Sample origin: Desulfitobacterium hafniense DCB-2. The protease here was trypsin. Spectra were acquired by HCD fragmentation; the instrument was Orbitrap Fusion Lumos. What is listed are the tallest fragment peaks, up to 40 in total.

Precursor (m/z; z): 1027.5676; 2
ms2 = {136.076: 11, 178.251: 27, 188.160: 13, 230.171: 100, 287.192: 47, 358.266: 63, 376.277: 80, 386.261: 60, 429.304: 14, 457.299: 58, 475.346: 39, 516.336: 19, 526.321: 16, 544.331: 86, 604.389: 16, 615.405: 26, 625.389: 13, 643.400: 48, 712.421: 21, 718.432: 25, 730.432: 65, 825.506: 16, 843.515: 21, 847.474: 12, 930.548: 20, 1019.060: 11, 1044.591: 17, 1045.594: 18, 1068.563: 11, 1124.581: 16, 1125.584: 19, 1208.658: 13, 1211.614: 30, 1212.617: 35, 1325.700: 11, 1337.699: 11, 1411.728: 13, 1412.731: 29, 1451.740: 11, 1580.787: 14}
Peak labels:
y1: 376.277
y2: 475.346
y3: 604.389
y4: 718.432
y5: 847.474
y8: 1124.581
y9: 1211.614
y11: 1411.728
b1: 287.192
b2: 386.261
b3: 457.299
b4: 544.331
b5: 643.400
b6: 730.432
b7: 843.515
b8: 930.548
b10: 1044.591
b4-H2O: 526.321
b5-H2O: 625.389
b6-H2O: 712.421
b7-H2O: 825.506
a2: 358.266
a3: 429.304
a4: 516.336
a5: 615.405
prec-NH3(2+): 1019.060
immonium Y: 136.076
intact tag: 230.171
b10 isotope: 1045.594
y8 isotope: 1125.584
y9 isotope: 1212.617
Candidate sequences:
* [TMT6plex]-GVASVSISGGYENEVK[TMT6plex]	99%
Formula: C84[13C]8H150N20[15N]2O30
Precursor mass error: +5.3 ppm
Share of listed intensity explained: 88%
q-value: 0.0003
Source protein: Acriflavin resistance protein (Dhaf_4520, B8FWM3)
Location: 170-185
Protein's organism: Desulfitobacterium hafniense
Measured neutral mass: 2053.121 Da